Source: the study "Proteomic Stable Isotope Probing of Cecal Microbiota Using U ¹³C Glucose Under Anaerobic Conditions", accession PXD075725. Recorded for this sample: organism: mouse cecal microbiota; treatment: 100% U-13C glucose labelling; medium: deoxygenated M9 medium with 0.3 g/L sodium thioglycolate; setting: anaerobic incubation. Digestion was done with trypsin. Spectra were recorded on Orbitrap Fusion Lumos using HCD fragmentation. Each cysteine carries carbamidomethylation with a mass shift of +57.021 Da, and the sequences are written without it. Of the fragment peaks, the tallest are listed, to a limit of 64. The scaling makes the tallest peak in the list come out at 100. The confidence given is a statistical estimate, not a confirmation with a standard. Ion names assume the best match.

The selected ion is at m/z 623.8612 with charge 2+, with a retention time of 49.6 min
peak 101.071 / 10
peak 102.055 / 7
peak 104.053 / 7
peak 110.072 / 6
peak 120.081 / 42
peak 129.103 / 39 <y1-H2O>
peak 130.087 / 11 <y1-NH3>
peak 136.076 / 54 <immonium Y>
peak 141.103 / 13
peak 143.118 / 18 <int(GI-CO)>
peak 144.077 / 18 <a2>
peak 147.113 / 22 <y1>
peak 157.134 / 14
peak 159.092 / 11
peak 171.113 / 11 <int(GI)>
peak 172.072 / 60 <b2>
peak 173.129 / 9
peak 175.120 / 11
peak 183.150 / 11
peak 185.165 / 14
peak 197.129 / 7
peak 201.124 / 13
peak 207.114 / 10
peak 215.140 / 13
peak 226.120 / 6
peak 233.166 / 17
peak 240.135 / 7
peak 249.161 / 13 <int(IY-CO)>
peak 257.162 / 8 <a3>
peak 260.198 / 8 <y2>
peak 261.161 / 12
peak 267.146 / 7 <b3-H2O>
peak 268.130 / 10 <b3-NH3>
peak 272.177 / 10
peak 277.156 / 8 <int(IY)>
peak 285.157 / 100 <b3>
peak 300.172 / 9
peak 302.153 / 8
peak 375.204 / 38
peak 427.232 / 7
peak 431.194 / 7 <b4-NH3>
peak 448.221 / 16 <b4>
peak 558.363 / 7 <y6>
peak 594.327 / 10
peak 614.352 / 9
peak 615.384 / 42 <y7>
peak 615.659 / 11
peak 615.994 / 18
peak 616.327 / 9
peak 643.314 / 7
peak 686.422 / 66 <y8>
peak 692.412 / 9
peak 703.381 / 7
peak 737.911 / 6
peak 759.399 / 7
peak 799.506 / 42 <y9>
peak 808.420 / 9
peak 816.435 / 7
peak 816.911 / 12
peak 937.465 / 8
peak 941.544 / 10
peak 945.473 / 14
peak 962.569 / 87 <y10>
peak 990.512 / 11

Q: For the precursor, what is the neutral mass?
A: Using (m/z − 1.00728) × 2, the mass is 1245.708 Da.

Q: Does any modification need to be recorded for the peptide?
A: None to report.

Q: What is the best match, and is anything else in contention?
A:
  NGIYLAGGGALLK | high